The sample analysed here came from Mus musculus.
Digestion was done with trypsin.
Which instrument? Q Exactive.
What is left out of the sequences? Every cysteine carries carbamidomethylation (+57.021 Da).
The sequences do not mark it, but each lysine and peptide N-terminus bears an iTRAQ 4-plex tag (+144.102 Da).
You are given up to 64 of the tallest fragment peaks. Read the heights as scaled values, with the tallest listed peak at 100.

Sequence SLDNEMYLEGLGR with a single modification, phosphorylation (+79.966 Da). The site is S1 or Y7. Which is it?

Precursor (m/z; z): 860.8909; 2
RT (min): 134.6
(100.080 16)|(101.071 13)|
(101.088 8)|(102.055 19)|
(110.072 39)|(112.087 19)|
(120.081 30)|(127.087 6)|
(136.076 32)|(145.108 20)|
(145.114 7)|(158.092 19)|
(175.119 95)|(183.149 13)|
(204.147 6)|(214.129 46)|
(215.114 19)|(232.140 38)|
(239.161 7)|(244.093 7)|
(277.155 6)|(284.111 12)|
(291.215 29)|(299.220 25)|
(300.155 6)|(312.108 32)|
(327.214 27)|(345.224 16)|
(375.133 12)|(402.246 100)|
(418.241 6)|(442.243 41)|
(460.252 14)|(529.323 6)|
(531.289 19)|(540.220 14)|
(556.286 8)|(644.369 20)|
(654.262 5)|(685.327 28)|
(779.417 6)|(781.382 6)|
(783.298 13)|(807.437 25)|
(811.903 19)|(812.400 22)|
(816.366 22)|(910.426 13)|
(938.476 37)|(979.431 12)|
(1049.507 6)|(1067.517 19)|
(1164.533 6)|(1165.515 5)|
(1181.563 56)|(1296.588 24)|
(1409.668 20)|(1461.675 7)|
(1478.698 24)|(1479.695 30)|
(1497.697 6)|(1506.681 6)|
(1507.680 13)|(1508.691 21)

For b1 at 312.108, y8 at 938.476 and y10 at 1181.563, S1 gives a match and placement on Y7 gives none. S(ph)LDNEMYLEGLGR, modified at S1.

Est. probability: 99%
Ions assigned: 175.119 y1, 232.140 y2, 345.224 y3, 402.246 y4, 531.289 y5, 644.369 y6, 807.437 y7, 938.476 y8, 1067.517 y9, 1181.563 y10, 1296.588 y11, 1409.668 y12, 312.108 b1, 540.220 b3, 654.262 b4, 783.298 b5, 158.092 y1-NH3, 214.129 y2-H2O, 215.114 y2-NH3, 1049.507 y9-H2O, 1164.533 y10-NH3, 327.214 b2-H3PO4, 442.243 b3-H3PO4, 556.286 b4-H3PO4, 685.327 b5-H3PO4, 816.366 b6-H3PO4, 979.431 b7-H3PO4, 284.111 a1, 811.903 parent-H3PO4(2+), 244.093 internal NE, 277.155 internal YL, 300.155 internal LEG, 375.133 internal NEM, 102.055 Imm-E, 112.087 Imm-R-NH3, 136.076 Imm-Y, 145.108 intact tag, 812.400 parent-H3PO4(2+) isotope